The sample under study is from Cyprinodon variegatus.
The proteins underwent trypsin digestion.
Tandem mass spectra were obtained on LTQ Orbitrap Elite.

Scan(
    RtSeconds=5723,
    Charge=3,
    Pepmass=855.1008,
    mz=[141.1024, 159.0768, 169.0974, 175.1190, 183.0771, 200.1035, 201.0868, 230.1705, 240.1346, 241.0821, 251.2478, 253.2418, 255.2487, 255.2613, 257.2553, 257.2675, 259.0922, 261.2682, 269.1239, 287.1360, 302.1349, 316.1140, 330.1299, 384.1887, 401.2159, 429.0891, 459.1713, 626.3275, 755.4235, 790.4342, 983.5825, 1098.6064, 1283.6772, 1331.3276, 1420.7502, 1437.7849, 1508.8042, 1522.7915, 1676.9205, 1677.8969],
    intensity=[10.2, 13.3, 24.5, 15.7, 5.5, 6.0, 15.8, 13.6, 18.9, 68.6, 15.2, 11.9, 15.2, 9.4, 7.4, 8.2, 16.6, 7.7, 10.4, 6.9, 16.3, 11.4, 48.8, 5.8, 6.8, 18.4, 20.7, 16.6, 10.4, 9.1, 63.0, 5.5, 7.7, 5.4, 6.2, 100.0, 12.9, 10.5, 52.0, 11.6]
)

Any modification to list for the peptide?
Yes, as follows: acetylation on the N-terminus and a TMT 6/10/11-plex tag on K17.

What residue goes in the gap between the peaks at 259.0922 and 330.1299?
The interval measures 71.0377 and matches alanine (A), residue mass 71.0371.

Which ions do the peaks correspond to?
- int AP-CO, 141.10
- int SA, 159.08
- int AP, 169.10
- y1, 175.12
- int AE-H2O, 183.08
- int AQ, 200.10
- int AE, 201.09
- whole tag, 230.17
- int AAP, 240.13
- b2-H2O, 241.08
- b2, 259.09
- y2-NH3, 287.14
- a3, 302.13
- int DAE, 316.11
- b3, 330.13
- y3-NH3, 384.19
- y3, 401.22
- b4, 459.17
- y5, 626.33
- y12^2, 790.43
- y6, 983.58
- y7, 1098.61
- y10-NH3, 1420.75
- y10, 1437.78
- y11, 1508.80
- y13, 1676.92

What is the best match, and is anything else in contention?
(+42.01)-TDAEAQSAAPAAPLEDK(+229.16)PQPER 0.99

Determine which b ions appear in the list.
b2, b3 and b4.

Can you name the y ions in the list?
y1, y3, y5, y6, y7, y10, y11, y12 and y13.